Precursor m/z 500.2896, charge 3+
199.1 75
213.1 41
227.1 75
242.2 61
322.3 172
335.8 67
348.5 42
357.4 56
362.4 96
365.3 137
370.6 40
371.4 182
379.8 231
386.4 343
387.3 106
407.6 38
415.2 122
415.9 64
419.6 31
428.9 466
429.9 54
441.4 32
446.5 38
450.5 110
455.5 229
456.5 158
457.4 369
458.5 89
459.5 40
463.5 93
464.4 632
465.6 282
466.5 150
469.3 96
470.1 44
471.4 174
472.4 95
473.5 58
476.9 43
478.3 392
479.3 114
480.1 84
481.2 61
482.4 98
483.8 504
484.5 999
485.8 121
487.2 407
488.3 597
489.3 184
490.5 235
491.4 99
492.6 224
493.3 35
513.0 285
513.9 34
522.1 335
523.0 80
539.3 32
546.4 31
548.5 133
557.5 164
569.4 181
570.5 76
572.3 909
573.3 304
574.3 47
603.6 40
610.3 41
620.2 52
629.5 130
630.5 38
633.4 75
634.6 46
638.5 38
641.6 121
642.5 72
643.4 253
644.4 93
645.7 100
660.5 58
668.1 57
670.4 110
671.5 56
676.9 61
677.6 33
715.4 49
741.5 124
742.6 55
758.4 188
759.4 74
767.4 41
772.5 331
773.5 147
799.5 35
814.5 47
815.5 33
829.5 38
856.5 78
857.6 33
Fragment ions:
386.4  y4
457.4  y5 +A
572.3  y6 +D
643.4  y7 +A
322.3  y7++
758.4  y8 +D
379.8  y8++
829.5  y9 +A
415.2  y9++
629.5  y13++
242.2  b2 +LK
569.4  b5 +LTI
670.4  b6 +T
741.5  b7 +A
856.5  b8 +D
428.9  b8++
464.4  b9++ +A
522.1  b10++ +D
557.5  b11++ +A
641.6  b13++ +PA
676.9  b14++ +A
362.4  b7-H2O++
455.5  b9-H2O++
513.0  b10-H2O++
548.5  b11-H2O++
387.3  y4 isotope
458.5  y5 isotope
570.5  b5 isotope
573.3  y6 isotope
644.4  y7 isotope
671.5  b6 isotope
742.6  b7 isotope
759.4  y8 isotope
857.6  b8 isotope
Rank 1: LKLTITADADAPAAK, 0.99
Modifications: none | Molecular formula: C66H115N17O22 | Monoisotopic mass: 1497.8403 Da | Bond coverage: 10 of 14 | Measured neutral mass: 1497.847 Da

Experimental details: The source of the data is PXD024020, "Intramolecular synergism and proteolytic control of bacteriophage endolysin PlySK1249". Organisms in this study: Streptococcus agalactiae FSL S3-026 and Streptococcus dysgalactiae subsp. equisimilis SK1249. The sample was digested using trypsin. Fragment m/z values are accurate only to about 0.5.